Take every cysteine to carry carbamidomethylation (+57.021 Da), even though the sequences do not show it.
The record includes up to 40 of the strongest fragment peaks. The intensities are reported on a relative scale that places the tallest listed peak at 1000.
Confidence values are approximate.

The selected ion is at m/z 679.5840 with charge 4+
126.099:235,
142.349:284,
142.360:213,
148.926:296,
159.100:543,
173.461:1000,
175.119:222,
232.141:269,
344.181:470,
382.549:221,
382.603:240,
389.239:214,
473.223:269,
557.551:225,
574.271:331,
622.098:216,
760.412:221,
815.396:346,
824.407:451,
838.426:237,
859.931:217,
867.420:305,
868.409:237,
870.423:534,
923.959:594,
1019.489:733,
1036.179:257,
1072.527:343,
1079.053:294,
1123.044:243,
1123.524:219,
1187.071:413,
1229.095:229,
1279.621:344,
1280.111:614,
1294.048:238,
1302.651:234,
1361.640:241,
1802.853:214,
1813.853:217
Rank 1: VEGEERPREPPGPAEAQAPAGTEAGGR
ID confidence: probable
Mods: none; Chemical formula: C112H179N37O42; Precursor error: +2.2 ppm; Matched intensity: 40%; Bonds covered: 9 of 26; Stretches of unproven order: E2-E15, A18-G21
Matched peaks: 159.100 -> z1, 175.119 -> y1, 232.141 -> y2, 344.181 -> z4, 473.223 -> z5, 574.271 -> z6, 815.396 -> c24 3+, 824.407 -> c15 2+, 859.931 -> c16 2+, 867.420 -> z26 3+, 870.423 -> z10, 923.959 -> c17 2+, 1187.071 -> c23 2+, 1279.621 -> c26 2+

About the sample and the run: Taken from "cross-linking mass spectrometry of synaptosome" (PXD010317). The biological material was derived from Mus musculus. Sample details: run type: fraction series; strain: C57BL/6; material: cerebellum; extract: synaptosome fraction; treatment: DSSO cross-linking; fraction: SCX fraction 17. The peptides come from proteins digested with trypsin. Fragmentation by ETD; spectra measured on LTQ Orbitrap Elite.